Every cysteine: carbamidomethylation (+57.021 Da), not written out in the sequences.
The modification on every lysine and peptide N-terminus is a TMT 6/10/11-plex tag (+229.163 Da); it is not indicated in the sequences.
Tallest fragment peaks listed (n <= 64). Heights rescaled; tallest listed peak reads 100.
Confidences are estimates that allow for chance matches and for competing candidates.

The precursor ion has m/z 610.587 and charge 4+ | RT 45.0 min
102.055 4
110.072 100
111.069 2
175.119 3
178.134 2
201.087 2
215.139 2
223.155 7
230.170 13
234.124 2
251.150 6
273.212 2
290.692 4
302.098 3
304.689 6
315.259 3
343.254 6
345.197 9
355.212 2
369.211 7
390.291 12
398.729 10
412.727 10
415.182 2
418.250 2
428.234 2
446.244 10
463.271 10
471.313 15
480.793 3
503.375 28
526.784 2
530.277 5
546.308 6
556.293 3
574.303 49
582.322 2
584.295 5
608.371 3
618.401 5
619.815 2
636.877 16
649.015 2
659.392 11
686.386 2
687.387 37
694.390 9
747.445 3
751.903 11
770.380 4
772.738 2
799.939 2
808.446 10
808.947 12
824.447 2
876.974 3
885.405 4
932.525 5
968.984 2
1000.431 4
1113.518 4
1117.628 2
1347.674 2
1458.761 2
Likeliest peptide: not identified
Measured neutral mass: 2438.319 Da

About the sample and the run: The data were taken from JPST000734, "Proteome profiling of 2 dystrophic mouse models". Taxon: Mus musculus. Conditions of this sample: strain: C57BL/6 background; material: tibialis anterior muscle; health: mixed: healthy and Duchenne muscular dystrophy models; multiplexed genotypes: wild type, mdx, mdx52 (3 mice each); fraction: IEF fraction 57. For digestion, trypsin was used. Mass spectrometer: Q Exactive. Fragmentation method: HCD.